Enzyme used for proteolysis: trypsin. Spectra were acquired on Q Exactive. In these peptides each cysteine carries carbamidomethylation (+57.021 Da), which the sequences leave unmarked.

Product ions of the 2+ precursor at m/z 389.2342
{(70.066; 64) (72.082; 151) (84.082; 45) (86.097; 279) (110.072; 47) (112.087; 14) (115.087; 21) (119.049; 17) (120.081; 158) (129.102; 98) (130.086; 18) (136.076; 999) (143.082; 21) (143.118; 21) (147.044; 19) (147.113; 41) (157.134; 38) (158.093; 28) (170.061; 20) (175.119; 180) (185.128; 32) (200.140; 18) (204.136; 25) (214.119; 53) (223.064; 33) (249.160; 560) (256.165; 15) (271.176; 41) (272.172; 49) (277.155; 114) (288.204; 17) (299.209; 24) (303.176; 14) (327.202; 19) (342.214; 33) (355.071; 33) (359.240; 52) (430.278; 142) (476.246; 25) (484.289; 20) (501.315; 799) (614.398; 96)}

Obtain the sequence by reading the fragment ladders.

Taking the precursor at m/z 389.2342 with its charge of 2+, we get a neutral mass of 776.454 Da.

y series from the C-terminal end, starting value H2O + H+ (19.018):
y1 175.119: +156.101 = R
y2 288.204: +113.085 = L/I
y3 359.240: +71.036 = A
y4 430.278: +71.038 = A
y5 501.315: +71.037 = A
y6 614.398: +113.083 = L/I
Remaining mass between the last y ion and MH+: 163.06 = Y

The peptide that matches is YLAAALR, with a calculated mass of 776.454 Da. The mass differences alone cannot distinguish L from I.

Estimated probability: 99%
Matched peaks:
* 86.097 = imm(L/I)
* 112.087 = imm(R-NH3)
* 115.087 = internal AA-CO
* 136.076 = imm(Y)
* 143.082 = internal AA
* 157.134 = internal LA-CO
* 158.093 = y1-NH3+
* 175.119 = y1+
* 185.128 = internal LA
* 214.119 = internal AAA
* 249.160 = a2+
* 256.165 = internal LAA
* 271.176 = y2-NH3+
* 277.155 = b2+
* 288.204 = y2+
* 327.202 = internal LAAA
* 342.214 = y3-NH3+
* 359.240 = y3+
* 430.278 = y4+
* 484.289 = y5-NH3+
* 501.315 = y5+
* 614.398 = y6+